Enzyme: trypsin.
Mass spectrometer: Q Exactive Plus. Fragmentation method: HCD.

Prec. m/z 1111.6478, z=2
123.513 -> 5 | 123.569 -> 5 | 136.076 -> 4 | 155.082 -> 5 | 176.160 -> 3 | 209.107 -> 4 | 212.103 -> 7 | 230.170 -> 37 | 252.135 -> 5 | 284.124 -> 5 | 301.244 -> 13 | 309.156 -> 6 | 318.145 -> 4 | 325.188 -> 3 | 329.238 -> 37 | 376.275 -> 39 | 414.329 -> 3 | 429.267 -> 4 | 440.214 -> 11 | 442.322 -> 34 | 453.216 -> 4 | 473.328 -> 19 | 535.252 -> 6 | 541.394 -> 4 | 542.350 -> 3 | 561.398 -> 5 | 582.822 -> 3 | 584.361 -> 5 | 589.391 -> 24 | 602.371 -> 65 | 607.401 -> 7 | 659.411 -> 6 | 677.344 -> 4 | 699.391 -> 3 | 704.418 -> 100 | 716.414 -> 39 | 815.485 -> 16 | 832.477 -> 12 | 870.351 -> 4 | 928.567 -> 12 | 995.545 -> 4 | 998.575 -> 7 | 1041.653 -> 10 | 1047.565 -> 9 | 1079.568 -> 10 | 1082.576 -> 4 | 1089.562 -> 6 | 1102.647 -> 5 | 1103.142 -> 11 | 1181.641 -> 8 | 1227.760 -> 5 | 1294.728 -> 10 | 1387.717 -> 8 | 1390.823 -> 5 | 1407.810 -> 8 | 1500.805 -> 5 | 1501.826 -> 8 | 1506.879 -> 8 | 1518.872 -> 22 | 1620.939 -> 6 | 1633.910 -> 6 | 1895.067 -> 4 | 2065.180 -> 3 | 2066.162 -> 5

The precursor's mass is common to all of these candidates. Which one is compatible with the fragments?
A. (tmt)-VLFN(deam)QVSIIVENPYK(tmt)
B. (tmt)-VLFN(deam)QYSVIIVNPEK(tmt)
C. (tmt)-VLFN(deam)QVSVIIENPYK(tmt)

Result: B, (tmt)-VLFN(deam)QYSVIIVNPEK(tmt). The counts of b and y ions that match are 9 for A, 22 for B and 9 for C.

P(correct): 0.99
Annotated peaks: 136.076 -> immonium Y; 212.103 -> internal NP; 230.170 -> cleaved tag; 301.244 -> a1; 329.238 -> b1; 376.275 -> y1; 414.329 -> a2; 440.214 -> internal VNPE; 442.322 -> b2; 561.398 -> a3; 584.361 -> y3-H2O; 589.391 -> b3; 602.371 -> y3; 699.391 -> y4-NH3; 704.418 -> b4; 716.414 -> y4; 815.485 -> y5; 832.477 -> b5; 928.567 -> y6; 995.545 -> b6; 1041.653 -> y7; 1082.576 -> b7; 1102.647 -> p-H2O(2+); 1103.142 -> p-NH3(2+); 1181.641 -> b8; 1227.760 -> y9; 1294.728 -> b9; 1390.823 -> y10; 1407.810 -> b10; 1506.879 -> b11; 1518.872 -> y11; 1620.939 -> b12; 1633.910 -> y12